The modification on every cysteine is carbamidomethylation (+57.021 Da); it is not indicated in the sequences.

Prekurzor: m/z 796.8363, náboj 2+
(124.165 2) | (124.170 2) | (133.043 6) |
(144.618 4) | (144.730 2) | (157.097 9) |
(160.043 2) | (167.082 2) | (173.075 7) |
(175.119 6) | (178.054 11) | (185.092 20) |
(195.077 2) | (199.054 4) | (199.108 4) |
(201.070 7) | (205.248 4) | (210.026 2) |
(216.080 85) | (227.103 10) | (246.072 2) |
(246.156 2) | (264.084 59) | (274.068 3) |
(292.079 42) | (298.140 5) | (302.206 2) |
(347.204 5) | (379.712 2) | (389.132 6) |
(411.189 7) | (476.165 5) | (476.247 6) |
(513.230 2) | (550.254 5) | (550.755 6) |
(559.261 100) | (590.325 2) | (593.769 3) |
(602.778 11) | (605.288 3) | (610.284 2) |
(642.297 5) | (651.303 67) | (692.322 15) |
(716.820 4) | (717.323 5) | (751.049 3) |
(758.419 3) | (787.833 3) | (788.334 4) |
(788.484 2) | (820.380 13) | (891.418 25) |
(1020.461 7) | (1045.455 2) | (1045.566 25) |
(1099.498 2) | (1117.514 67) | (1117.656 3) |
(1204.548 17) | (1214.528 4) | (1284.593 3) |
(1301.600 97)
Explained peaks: a1 = 133.043; internal-PS-CO = 157.097; internal-PS-H2O = 167.082; y1 = 175.119; internal-PS = 185.092; internal-PE-CO = 199.108; internal-PE = 227.103; y2 = 246.156; a2 = 264.084; b2-H2O = 274.068; b2 = 292.079; internal-PEA = 298.140; y3 = 347.204; b3 = 389.132; internal-PSPE = 411.189; b4 = 476.165; y4 = 476.247; internal-PEAQS = 513.230; y10-H2O 2+ = 550.254; y10-H2O 2+ 13C = 550.755; y10 2+ = 559.261; y11-H2O 2+ = 593.769; y11 2+ = 602.778; y5 = 605.288; internal-PSPEAQ = 610.284; y12-H2O 2+ = 642.297; y12 2+ = 651.303; y6 = 692.322; y13 2+ = 716.820; y13 2+ 13C = 717.323; precursor-H2O 2+ = 787.833; precursor-H2O 2+ 13C = 788.334; y7 = 820.380; y8 = 891.418; y9 = 1020.461; y10-H2O = 1099.498; y10 = 1117.514; y11 = 1204.548; y12 = 1301.600
Top hit: CMPSPEAQSEETAR 0.99
Modified residues: only the fixed ones
Elemental formula: C62H101N19O26S2
Calculated monoisotopic mass: 1591.6607 Da
Error: -1.6 ppm
Protein match: WW domain-containing oxidoreductase (WWOX, Q9NZC7)
Residues the ladder does not order: none

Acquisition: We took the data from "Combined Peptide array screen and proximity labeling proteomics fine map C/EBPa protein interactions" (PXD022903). The sample is from Homo sapiens. The sample: strain: NB4; material: cells; genotype: BirA* ligase only (control); extract: neutravidin pulldown of biotinylated proteins; method: BioID, label-free DDA, Q Exactive HF-X. Proteins were subjected to digestion with trypsin. Precursor fragmentation: HCD.